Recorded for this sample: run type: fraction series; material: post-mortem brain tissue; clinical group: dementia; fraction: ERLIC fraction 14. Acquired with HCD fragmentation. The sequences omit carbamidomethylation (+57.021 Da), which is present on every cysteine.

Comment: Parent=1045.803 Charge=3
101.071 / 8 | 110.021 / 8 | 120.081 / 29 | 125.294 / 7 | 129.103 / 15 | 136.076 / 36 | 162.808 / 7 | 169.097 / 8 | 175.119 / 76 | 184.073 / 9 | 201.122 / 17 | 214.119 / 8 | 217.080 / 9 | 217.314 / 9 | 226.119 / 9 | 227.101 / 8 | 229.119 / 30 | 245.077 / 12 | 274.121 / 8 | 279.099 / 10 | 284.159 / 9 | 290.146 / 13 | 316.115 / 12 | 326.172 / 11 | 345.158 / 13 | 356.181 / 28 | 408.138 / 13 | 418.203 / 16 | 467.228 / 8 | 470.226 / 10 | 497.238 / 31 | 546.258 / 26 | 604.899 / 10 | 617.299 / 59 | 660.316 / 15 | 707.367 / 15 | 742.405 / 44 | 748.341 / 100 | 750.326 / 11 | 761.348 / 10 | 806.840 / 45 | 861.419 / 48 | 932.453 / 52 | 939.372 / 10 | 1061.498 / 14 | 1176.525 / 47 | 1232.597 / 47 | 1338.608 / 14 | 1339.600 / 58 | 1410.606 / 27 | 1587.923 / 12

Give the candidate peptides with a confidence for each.
[Gln->pyro-Glu]-QKQEPLGSDSEGVNCLAYDEAIMAQQDR, 0.99

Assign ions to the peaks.
175.119: y1+, 290.146: y2+, 418.203: y3+, 546.258: y4+, 617.299: y5+, 748.341: y6+, 861.419: y7+, 932.453: y8+, 1061.498: y9+, 1176.525: y10+, 1339.600: y11+, 1410.606: y12+, 497.238: b4+, 707.367: b6+, 1338.608: b13+, 806.840: b15++, 214.119: int VN, 217.080: int SE, 227.101: int EP, 245.077: int DE, 274.121: int CL, 279.099: int YD, 316.115: int DEA, 345.158: int CLA, 408.138: int YDE, 101.071: imm(Q), 136.076: imm(Y)

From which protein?
Ubiquitin thioesterase OTUB1 (OTUB1, Q96FW1), residues 9 to 36.

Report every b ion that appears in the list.
b4, b6, b13 and b15.

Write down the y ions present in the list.
y1, y2, y3, y4, y5, y6, y7, y8, y9, y10, y11 and y12.

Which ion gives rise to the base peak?
m/z 748.341 is labelled y6+, which refers to the last 6 residues (MAQQDR), charge 1+.